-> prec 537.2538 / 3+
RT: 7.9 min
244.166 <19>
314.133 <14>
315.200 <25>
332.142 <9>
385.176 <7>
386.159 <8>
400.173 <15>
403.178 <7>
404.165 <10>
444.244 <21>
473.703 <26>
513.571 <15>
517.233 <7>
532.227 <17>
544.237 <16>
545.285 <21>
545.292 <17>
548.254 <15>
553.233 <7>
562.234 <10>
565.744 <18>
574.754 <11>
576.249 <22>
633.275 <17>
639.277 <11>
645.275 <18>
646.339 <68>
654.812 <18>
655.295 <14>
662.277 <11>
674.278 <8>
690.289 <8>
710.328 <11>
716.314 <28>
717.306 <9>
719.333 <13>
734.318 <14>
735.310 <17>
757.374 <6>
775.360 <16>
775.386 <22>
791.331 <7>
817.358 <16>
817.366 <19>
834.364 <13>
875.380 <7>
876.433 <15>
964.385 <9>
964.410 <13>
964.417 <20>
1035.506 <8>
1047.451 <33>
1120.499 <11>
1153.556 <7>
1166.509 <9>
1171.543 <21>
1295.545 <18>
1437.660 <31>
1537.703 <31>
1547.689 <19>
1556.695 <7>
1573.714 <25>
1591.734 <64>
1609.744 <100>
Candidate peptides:
- ATEHHGTTETTEAPK 99%
Modified residues: none
Precursor error: +1.0 ppm
Matched intensity: 59%
Backbone bonds with an ion: 13 of 14
Protein: ATP synthase subunit b (atpF, A0A0H3C3F7)
Residues: 2-16
Species: Caulobacter vibrioides
Order taken from the database: P14-K15
Fragment annotation:
m/z 244.17: y(2)
m/z 315.20: y(3)
m/z 444.24: y(4)
m/z 545.29: y(5)
m/z 646.34: y(6)
m/z 775.39: y(7)
m/z 876.43: y(8)
m/z 1171.54: y(11)
m/z 654.81: y(12)^2
m/z 1437.66: y(13)
m/z 719.33: y(13)^2
m/z 513.57: y(14)^3
m/z 576.25: b(5)
m/z 633.28: b(6)
m/z 734.32: b(7)
m/z 964.41: b(9)
m/z 1166.51: b(11)
m/z 1295.55: b(12)
m/z 757.37: y(7)-18
m/z 1153.56: y(11)-18
m/z 710.33: y(13)-18^2
m/z 716.31: b(7)-18
m/z 817.36: b(8)-18
m/z 473.70: b(9)-18^2
m/z 1047.45: b(10)-18
m/z 574.75: b(11)-18^2
m/z 639.28: b(12)-18^2
m/z 548.25: a(5)
m/z 1609.74: precursor
m/z 314.13: int TTE-18
m/z 332.14: int TTE
m/z 386.16: int EHH-18
m/z 404.17: int EHH

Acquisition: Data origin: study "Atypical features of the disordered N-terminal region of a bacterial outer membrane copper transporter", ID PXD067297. The sample originates from Caulobacter vibrioides NA1000. Sample details: strain: NA1000; medium: PYE. Enzymatic digestion was performed using trypsin. Data acquired on timsTOF Pro.